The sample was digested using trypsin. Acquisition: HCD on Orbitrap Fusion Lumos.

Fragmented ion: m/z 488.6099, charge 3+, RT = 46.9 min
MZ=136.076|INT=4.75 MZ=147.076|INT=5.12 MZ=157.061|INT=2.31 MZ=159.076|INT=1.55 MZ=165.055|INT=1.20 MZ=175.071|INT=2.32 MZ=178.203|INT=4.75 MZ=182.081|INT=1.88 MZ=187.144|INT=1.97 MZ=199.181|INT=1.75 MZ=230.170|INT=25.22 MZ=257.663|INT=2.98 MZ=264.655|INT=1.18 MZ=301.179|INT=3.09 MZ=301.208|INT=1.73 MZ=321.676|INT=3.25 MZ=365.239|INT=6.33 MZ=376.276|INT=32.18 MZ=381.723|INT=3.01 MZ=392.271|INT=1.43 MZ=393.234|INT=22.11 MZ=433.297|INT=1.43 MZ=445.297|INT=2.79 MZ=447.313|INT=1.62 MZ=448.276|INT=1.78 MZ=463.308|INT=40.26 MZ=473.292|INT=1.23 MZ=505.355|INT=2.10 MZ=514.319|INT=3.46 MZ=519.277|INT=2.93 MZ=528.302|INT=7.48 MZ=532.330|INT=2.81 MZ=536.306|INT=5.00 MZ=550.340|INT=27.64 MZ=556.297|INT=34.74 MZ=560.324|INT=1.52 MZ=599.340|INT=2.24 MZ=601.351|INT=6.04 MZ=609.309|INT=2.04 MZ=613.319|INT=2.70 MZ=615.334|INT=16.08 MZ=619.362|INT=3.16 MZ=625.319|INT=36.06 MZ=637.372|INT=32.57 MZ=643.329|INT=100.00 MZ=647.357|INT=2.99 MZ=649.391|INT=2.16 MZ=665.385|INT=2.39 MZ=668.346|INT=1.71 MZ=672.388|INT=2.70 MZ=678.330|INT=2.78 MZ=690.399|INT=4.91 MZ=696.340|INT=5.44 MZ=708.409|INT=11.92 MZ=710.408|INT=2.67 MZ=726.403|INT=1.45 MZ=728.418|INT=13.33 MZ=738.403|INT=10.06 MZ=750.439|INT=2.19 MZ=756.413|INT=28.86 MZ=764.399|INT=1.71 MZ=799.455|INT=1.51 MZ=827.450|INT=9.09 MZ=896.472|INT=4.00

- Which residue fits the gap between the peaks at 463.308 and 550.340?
  The two peaks differ by 87.032; this matches serine (S), residue mass 87.032.

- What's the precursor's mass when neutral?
  (m/z − 1.00728) × 3 = 1462.808 Da.

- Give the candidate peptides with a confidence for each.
  - (tmt)-YYSIASSSK(tmt) (confidence 0.99)

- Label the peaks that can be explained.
  136.08 Y immonium, 147.08 internal-SS-CO, 157.06 internal-SS-H2O, 159.08 internal-AS, 175.07 internal-SS, 230.17 cleaved tag, 365.24 a1, 376.28 y1, 393.23 b1, 445.30 y2-H2O, 463.31 y2, 528.30 a2, 532.33 y3-H2O, 550.34 y3, 556.30 b2, 615.33 a3, 619.36 y4-H2O, 625.32 b3-H2O, 637.37 y4, 643.33 b3, 690.40 y5-H2O, 708.41 y5, 728.42 a4, 738.40 b4-H2O, 756.41 b4, 799.46 a5, 827.45 b5, 896.47 b6-H2O